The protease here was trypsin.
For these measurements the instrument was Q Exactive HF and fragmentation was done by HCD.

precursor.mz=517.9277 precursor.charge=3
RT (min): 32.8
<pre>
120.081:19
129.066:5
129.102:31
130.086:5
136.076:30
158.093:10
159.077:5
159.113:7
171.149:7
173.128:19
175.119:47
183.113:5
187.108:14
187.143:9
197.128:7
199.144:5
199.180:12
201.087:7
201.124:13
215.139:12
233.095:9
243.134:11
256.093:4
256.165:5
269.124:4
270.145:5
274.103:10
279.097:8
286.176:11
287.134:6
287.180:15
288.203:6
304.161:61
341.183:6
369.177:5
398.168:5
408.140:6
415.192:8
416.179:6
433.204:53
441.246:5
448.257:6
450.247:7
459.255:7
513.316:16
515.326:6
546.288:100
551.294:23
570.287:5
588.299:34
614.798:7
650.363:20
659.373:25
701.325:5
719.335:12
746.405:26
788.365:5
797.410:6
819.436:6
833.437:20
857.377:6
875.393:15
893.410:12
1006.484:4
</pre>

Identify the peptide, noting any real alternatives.
KTGTAEMSSILEER (0.99)

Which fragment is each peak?
158.093 y1-NH3; 159.077 TG internal; 173.128 SI-CO internal; 175.119 y1; 183.113 SI-H2O internal; 201.087 AE internal; 201.124 SI internal; 215.139 LE-CO internal; 243.134 LE internal; 270.145 b3-NH3; 287.134 y2-NH3; 304.161 y2; 415.192 y3-H2O; 416.179 y3-NH3; 433.204 y3; 441.246 b5-H2O; 459.255 b5; 546.288 y4; 570.287 b6-H2O; 588.299 b6; 659.373 y5; 701.325 b7-H2O; 719.335 b7; 746.405 y6; 788.365 b8-H2O; 833.437 y7; 875.393 b9-H2O; 893.410 b9; 1006.484 b10

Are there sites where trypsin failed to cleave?
The peptide has 1, after K1.

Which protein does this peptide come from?
ATP synthase F(1) complex subunit alpha, mitochondrial (Atp5f1a, Q03265), residues 45 to 58.

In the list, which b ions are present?
b5, b6, b7, b9 and b10.

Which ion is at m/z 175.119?
m/z 175.119: y1, the last residue (R), charge 1+.